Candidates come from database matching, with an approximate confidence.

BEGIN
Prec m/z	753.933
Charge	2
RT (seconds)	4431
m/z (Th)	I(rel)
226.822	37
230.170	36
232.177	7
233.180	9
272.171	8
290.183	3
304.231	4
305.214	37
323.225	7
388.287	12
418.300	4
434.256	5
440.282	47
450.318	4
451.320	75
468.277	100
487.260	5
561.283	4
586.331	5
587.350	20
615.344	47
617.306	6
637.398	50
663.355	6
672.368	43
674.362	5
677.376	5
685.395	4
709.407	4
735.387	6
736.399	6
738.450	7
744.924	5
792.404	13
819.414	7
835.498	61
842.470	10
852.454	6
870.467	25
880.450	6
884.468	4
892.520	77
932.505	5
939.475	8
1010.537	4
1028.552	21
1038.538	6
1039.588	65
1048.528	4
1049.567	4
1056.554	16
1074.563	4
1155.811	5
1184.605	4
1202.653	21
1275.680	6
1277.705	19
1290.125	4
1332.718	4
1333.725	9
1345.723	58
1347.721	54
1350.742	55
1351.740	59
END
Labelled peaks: y1 (451.320), y2 (637.398), y3 (738.450), y4 (835.498), y5 (892.520), y6 (1039.588), b1 (468.277), b2 (615.344), b3 (672.368), b5 (870.467), b6 (1056.554), b5-H2O (852.454), b6-H2O (1038.538), a1 (440.282), a2 (587.350), a5 (842.470), a6 (1028.552), p-H2O++ (744.924), intact tag (305.214)
First choice: [TMTpro]-YFGPTWK[TMTpro]
Est. probability: 0.99
Mods: a TMTpro tag on the N-terminus and a TMTpro tag on K7; Chemical formula: C62[13C]14H109N11[15N]4O16; Intensity explained: 57%; Cleavages seen: 6 of 6; From protein: Uncharacterized protein (Bd0560, Q6MQB6); Location: 318-324; Precursor neutral mass: 1505.851 Da; Order not fixed by the main ion series: none

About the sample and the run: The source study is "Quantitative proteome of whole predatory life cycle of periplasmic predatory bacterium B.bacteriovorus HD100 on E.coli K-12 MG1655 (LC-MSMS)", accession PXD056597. The specimen is from Bdellovibrio bacteriovorus HD100. Recorded for this sample: strain: HD100 and K-12 MG1655; material: cell pellet; genotype: wild type; medium: Ca/HEPES buffer. Digestion of the proteins employed trypsin. Spectrometer: Orbitrap Fusion Lumos.